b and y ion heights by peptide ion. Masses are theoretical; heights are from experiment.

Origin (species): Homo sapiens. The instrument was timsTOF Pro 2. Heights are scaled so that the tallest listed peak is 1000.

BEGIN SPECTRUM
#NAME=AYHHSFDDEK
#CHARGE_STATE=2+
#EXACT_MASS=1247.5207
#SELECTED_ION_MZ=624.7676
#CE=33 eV
m/e RA Annotation
276.155 485 y2
372.167 1000 b3
391.182 604 y3
506.209 238 y4
509.226 544 b4
596.258 485 b5
653.278 218 y5
740.310 426 y6
858.353 386 b7
877.369 356 y7
973.380 228 b8
1014.428 317 y8
1102.422 238 b9
END SPECTRUM

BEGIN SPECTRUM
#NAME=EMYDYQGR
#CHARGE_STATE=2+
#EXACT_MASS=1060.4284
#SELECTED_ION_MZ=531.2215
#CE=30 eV
m/e RA Annotation
232.140 142 y2
261.090 348 b2
360.199 240 y3
523.262 524 y4
638.289 1000 y5
801.353 726 y6
932.393 127 y7
END SPECTRUM

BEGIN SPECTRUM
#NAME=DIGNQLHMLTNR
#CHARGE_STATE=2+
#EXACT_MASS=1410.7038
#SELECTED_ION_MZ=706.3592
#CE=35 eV
m/e RA Annotation
286.140 119 b3
289.162 119 y2
390.210 297 y3
400.183 129 b4
503.294 352 y4
528.241 396 b5
634.334 1000 y5
641.325 188 b6
771.393 465 y6
778.384 262 b7
884.477 257 y7
909.425 153 b8
1012.536 109 y8
1022.509 109 b9
1183.600 109 y10
END SPECTRUM

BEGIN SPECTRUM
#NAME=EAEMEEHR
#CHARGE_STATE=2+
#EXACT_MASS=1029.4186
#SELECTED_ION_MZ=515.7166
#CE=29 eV
m/e RA Annotation
201.087 24 b2
312.178 309 y2
330.130 183 b3
441.220 540 y3
461.170 48 b4
570.263 848 y4
590.213 43 b5
701.304 1000 y5
719.255 9 b6
830.346 527 y6
856.314 24 b7
901.383 88 y7
END SPECTRUM